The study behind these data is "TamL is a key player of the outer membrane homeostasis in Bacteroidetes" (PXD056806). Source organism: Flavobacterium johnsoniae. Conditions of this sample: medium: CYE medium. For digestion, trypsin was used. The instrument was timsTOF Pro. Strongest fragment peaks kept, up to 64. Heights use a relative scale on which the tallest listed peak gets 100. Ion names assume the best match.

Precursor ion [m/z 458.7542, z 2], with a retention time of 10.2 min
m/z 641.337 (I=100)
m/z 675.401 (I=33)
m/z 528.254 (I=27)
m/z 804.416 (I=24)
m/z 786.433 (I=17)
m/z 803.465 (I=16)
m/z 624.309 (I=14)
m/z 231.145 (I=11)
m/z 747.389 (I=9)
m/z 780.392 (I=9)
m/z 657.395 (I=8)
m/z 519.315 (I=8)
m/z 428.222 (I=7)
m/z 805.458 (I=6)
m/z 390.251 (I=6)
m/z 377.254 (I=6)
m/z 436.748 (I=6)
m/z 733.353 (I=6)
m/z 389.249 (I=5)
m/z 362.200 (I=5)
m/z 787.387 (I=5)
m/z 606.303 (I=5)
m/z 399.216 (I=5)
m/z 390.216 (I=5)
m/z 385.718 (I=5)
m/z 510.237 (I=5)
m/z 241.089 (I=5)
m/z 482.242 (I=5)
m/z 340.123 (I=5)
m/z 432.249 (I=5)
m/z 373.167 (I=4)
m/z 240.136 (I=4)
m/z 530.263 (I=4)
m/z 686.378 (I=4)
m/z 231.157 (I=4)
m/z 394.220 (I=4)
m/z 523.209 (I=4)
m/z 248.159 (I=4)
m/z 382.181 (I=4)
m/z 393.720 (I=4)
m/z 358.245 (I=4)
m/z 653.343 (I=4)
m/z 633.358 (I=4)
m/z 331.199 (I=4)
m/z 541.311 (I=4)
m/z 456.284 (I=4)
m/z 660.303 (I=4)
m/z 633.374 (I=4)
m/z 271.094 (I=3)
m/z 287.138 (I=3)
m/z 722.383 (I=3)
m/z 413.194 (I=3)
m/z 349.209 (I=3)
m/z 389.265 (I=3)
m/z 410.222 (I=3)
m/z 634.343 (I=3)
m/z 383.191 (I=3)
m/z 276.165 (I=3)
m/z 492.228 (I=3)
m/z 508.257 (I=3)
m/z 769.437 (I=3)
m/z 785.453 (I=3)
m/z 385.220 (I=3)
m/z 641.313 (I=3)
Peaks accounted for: 276.165 (b2); 382.181 (y3-17); 385.220 (y6(2+)); 389.249 (b3); 399.216 (y3); 510.237 (y4-18); 528.254 (y4); 624.309 (y5-17); 641.337 (y5); 769.437 (y6)
Top candidate: FKLESHR
Assignment confidence: 95%
PTMs: none
Elemental formula: C41H65N13O11
Calculated mass: 915.4926 Da
Precursor error: +1.3 ppm
Matched intensity: 34%
Cleavages seen: 4 of 6
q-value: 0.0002
Observed mass: 915.494 Da
Residues the ladder does not order: S5-R7